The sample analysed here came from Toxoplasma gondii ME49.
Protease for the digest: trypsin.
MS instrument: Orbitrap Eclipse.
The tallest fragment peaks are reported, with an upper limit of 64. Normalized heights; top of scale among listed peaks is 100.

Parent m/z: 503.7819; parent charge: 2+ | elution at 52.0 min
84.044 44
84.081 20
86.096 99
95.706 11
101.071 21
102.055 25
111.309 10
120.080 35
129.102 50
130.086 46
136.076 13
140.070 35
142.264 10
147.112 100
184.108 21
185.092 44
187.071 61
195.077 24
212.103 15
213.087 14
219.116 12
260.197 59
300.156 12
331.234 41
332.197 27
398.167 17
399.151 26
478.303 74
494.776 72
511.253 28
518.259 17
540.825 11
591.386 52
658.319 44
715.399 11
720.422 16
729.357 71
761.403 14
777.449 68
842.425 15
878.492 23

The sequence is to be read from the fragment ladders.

For precursor m/z 503.7819 and charge 2+: neutral mass 1005.549 Da.

Stepping through the y ions from the C-terminus, beginning from water plus a proton (19.018):
y1 147.112: +128.094 = K
y2 260.197: +113.085 = L/I
y3 331.234: +71.037 = A
y4 478.303: +147.069 = F
y5 591.386: +113.083 = L/I
y6 720.422: +129.036 = E
y7 777.449: +57.027 = G
y8 878.492: +101.043 = T
Last y ion to MH+: 128.06 = Q

The match is QTGEIFAIK (calculated mass 1005.549 Da). These steps cannot tell L from I.

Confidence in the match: 99%
Ion assignments: 147.112 = y1, 260.197 = y2, 331.234 = y3, 478.303 = y4, 591.386 = y5, 720.422 = y6, 777.449 = y7, 878.492 = y8, 129.102 = y1-H2O, 130.086 = y1-NH3, 212.103 = b2-H2O, 213.087 = b2-NH3, 398.167 = b4-H2O, 399.151 = b4-NH3, 511.253 = b5-H2O, 658.319 = b6-H2O, 729.357 = b7-H2O, 101.071 = a1, 494.776 = precursor-H2O²⁺, 187.071 = int GE, 300.156 = int GEI, 332.197 = int IFA, 84.044 = immonium E-H2O, 84.081 = immonium K-NH3, 86.096 = immonium L/I, 102.055 = immonium E, 120.080 = immonium F